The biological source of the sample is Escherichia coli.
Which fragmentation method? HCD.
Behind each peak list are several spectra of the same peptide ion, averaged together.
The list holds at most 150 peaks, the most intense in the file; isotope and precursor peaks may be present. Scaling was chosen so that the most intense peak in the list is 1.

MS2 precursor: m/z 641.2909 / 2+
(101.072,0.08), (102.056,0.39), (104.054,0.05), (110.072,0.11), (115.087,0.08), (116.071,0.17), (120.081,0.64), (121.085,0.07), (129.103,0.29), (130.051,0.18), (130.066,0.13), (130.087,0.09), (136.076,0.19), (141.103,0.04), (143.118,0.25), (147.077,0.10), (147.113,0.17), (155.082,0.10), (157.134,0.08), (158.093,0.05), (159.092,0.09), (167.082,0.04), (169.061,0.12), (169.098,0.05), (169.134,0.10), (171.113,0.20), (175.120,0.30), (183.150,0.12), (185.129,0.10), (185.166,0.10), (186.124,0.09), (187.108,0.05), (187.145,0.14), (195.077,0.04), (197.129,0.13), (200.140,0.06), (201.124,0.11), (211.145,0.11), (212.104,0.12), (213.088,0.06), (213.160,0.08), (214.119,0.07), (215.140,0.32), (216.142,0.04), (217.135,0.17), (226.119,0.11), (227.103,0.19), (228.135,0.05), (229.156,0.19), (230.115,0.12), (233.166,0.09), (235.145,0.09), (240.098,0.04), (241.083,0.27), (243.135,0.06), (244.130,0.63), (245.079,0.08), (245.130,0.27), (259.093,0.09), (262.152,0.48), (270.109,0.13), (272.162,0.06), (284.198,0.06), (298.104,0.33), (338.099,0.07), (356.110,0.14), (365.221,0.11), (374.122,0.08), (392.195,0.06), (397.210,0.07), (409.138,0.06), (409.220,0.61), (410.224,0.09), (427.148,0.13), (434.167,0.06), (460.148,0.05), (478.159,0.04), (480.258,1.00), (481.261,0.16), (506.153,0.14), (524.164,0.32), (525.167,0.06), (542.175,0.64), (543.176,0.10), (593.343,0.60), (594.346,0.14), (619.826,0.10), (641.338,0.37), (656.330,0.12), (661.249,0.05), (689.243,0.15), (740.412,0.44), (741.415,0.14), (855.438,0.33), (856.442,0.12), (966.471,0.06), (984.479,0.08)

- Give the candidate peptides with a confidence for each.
    Q[Gln->pyro-Glu]GEEDFLAFSR	99%

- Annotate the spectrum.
  102.056 (imm(E)) | 120.081 (imm(F)) | 121.085 (imm(F) M+1) | 157.134 (internal LA-28) | 158.093 (y1-17) | 169.061 (b2) | 175.120 (y1) | 185.129 (internal LA) | 241.083 (internal EE-18) | 245.079 (internal ED) | 259.093 (internal EE) | 262.152 (y2) | 270.109 (a3) | 298.104 (b3) | 356.110 (internal EED-18) | 374.122 (internal EED) | 392.195 (y3-17) | 409.138 (b4-18) | 409.220 (y3) | 410.224 (y3 M+1) | 427.148 (b4) | 480.258 (y4) | 481.261 (y4 M+1) | 524.164 (b5-18) | 525.167 (b5-18 M+1) | 542.175 (b5) | 543.176 (b5 M+1) | 593.343 (y5) | 594.346 (y5 M+1) | 661.249 (a6) | 689.243 (b6) | 740.412 (y6) | 741.415 (y6 M+1) | 855.438 (y7) | 856.442 (y7 M+1) | 966.471 (y8-18) | 984.479 (y8)

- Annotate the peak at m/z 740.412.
  Peak at m/z 740.412, assigned y6: the last 6 residues (FLAFSR), charge 1+.

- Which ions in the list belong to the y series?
  y1, y2, y3, y4, y5, y6, y7 and y8.

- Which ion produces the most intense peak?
  m/z 480.258 is due to y4, that is, the last 4 residues (AFSR), charge 1+.

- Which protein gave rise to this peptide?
  Nucleoid-associated protein YejK (yejK, P33920), residues 72 to 82.